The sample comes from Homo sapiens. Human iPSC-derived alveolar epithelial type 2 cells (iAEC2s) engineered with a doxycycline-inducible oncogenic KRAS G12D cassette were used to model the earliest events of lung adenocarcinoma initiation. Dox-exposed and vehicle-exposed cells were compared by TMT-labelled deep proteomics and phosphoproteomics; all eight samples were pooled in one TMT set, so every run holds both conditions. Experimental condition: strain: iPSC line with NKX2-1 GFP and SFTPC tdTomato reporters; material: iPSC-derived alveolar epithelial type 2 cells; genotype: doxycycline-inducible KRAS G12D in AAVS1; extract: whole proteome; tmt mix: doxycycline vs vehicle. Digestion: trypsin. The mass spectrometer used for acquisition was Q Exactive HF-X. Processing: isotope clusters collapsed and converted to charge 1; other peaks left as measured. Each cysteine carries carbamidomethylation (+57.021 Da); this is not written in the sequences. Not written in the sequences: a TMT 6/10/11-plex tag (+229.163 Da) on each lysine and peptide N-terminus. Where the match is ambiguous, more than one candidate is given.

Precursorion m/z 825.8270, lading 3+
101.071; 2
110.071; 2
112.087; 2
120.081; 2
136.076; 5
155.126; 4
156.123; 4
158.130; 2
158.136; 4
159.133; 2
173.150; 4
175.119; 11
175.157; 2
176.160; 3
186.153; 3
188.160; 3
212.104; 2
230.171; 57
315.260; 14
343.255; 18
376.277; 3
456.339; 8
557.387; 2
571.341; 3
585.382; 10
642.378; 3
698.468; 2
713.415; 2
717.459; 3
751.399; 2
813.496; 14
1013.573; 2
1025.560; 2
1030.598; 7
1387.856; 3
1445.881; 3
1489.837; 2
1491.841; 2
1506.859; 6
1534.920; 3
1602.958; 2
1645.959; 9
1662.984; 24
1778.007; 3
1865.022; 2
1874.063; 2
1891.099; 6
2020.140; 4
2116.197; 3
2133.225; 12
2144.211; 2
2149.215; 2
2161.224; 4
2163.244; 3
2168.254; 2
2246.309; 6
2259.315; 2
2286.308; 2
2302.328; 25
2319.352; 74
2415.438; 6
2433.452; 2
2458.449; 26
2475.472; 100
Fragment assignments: 101.07 (imm(Q)), 112.09 (imm(R-NH3)), 120.08 (imm(F)), 175.12 (y1), 230.17 (intact tag), 315.26 (a1), 343.26 (b1), 456.34 (b2), 557.39 (a3), 585.38 (b3), 698.47 (b4), 717.46 (y4), 813.50 (b5), 1013.57 (y7-NH3), 1030.60 (y7), 1387.86 (y8), 1445.88 (b8), 1534.92 (y9), 1645.96 (y10-NH3), 1662.98 (y10), 1778.01 (y11), 1874.06 (y12-NH3), 1891.10 (y12), 2020.14 (y13), 2116.20 (y14-NH3), 2133.23 (y14), 2475.47 (precursor)
Rank 1: ILELDQFKGQQGQKR
Estimated probability: 99%
PTMs: only the fixed ones; Monoisotopic mass: 2474.4578 Da; Bond coverage: 10 of 14; Measured neutral mass: 2474.459 Da; Stretches of unproven order: G9-Q11, G12-K14